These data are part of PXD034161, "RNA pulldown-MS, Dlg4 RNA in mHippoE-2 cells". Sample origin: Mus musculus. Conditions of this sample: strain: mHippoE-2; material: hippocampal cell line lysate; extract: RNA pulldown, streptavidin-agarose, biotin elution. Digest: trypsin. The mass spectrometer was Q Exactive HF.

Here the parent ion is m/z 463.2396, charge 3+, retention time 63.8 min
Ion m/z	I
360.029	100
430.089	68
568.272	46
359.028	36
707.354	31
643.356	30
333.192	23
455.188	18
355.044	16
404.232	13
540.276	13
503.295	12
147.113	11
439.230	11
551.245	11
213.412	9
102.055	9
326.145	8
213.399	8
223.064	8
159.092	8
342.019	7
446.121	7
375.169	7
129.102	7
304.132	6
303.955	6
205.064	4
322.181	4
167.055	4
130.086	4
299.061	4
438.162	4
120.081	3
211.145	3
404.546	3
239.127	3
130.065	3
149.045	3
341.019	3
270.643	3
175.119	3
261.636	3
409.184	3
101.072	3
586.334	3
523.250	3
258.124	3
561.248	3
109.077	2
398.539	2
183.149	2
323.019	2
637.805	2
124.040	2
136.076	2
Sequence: LPGGNEIGM(+15.99)VAWK, probability 99%
Modified residues: oxidation on M9; Calculated mass: 1386.6966 Da; Protein: Acetyl-CoA carboxylase 1 (Acaca, Q5SWU9); Organism: Mus musculus; Residues the ladder does not order: L1-P2, G3-N5, G8-M9
Interpreted peaks: [(568.272, "b6"), (707.354, "y6"), (643.356, "y6-CH4SO"), (333.192, "y2"), (455.188, "internal-PGGNE"), (404.232, "y3"), (540.276, "a6"), (503.295, "y4"), (147.113, "y1"), (439.230, "b5"), (551.245, "b6-NH3"), (102.055, "imm. E"), (326.145, "internal-PGGN"), (159.092, "imm. W"), (375.169, "internal-GM(+15.99)VA"), (129.102, "y1-H2O"), (304.132, "internal-GM(+15.99)V"), (130.086, "y1-NH3"), (211.145, "b2"), (586.334, "y5-CH4SO"), (183.149, "a2")]